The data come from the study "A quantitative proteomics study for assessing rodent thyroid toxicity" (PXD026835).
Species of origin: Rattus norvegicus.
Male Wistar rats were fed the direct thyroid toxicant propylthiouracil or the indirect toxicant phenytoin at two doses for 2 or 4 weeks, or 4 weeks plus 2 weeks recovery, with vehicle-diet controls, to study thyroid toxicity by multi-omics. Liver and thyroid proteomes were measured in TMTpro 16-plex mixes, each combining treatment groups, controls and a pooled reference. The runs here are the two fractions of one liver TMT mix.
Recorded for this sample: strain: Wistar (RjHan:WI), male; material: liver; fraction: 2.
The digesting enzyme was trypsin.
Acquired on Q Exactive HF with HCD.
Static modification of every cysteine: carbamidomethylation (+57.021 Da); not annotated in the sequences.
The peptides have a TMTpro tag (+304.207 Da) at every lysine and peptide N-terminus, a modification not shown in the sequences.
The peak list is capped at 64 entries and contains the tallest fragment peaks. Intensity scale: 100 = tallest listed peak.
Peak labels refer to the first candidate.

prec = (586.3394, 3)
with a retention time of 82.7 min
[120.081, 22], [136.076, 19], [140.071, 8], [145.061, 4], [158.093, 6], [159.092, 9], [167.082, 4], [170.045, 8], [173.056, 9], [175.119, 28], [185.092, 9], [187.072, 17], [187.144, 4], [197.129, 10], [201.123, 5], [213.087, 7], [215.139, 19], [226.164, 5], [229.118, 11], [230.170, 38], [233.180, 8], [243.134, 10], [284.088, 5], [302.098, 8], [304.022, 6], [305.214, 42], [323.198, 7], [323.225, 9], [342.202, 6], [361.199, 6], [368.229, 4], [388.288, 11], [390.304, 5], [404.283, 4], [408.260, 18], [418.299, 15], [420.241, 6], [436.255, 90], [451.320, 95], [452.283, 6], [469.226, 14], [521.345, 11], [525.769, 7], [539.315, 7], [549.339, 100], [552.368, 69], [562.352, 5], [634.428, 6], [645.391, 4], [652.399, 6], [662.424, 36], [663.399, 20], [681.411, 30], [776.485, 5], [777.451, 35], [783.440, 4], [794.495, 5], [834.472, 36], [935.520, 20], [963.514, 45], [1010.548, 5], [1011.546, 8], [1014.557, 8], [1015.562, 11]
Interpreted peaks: y1 +K at 451.320 | y1 2+ at 226.164 | y2 +T at 552.368 | y3 +E at 681.411 | y4 +I at 794.495 | b1 +M at 436.255 | b2 +L at 549.339 | b3 +L at 662.424 | b4 +D at 777.451 | b5 +G at 834.472 | b6 +E at 963.514 | y3-H2O at 663.399 | y4-H2O at 776.485 | a1 at 408.260 | a2 at 521.345 | a3 at 634.428 | a6 at 935.520 | int DG-CO at 145.061 | int DG at 173.056 | int GE at 187.072 | int LD-CO at 201.123 | int EI-CO at 215.139 | int LD at 229.118 | int EI at 243.134 | int DGE-H2O at 284.088 | int DGE at 302.098 | int LLD at 342.202 | whole tag at 305.214
What it could be:
1. MLLDGEIETK, probability 99%
PTMs: only the fixed ones
Chemical formula: C65[13C]14H135N13[15N]4O24S
Error: +1.5 ppm
Share of listed intensity explained: 69%
Cleavages seen: 9 of 9